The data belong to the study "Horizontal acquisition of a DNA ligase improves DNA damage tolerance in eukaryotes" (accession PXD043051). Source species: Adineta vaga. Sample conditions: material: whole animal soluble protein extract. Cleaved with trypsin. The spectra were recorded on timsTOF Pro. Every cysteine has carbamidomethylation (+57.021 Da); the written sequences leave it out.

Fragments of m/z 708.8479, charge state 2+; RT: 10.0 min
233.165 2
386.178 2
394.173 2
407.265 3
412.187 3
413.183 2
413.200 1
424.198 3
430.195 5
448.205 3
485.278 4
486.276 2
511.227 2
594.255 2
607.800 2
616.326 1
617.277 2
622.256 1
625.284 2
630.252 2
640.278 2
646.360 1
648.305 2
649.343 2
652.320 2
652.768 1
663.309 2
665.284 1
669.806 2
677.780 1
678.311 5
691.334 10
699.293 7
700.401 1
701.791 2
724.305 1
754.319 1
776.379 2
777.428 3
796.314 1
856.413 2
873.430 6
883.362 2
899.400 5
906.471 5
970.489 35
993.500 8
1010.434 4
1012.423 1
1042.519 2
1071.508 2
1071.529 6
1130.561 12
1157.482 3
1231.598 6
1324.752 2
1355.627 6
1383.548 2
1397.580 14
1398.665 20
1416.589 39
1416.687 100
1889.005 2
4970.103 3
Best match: ANTHSENQQFLK, probability 99%
Mods: none
Formula: C60H93N19O21
Precursor mass error: +1.3 ppm
Explained intensity: 41%
Bonds covered: 8 of 11
Precursor neutral mass: 1415.681 Da
Stretches of unproven order: A1-N2, L11-K12
Annotated peaks:
233.165 2 none
386.178 2 none
394.173 2 none
407.265 3 y3
412.187 3 none
413.183 2 none
413.200 1 none
424.198 3 b4
430.195 5 none
448.205 3 none
485.278 4 none
486.276 2 none
511.227 2 b5
594.255 2 none
607.800 2 y10-NH3++
616.326 1 none
617.277 2 none
622.256 1 b6-H2O
625.284 2 none
630.252 2 none
640.278 2 b6
646.360 1 y5-NH3
648.305 2 none
649.343 2 none
652.320 2 none
652.768 1 none
663.309 2 none
665.284 1 none
669.806 2 none
677.780 1 none
678.311 5 none
691.334 10 none
699.293 7 none
700.401 1 none
701.791 2 none
724.305 1 none
754.319 1 b7
776.379 2 none
777.428 3 y6
796.314 1 none
856.413 2 none
873.430 6 none
883.362 2 none
899.400 5 none
906.471 5 y7
970.489 35 none
993.500 8 y8
1010.434 4 b9
1012.423 1 none
1042.519 2 none
1071.508 2 none
1071.529 6 none
1130.561 12 y9
1157.482 3 b10
1231.598 6 y10
1324.752 2 none
1355.627 6 none
1383.548 2 none
1397.580 14 none
1398.665 20 none
1416.589 39 none
1416.687 100 parent
1889.005 2 none
4970.103 3 none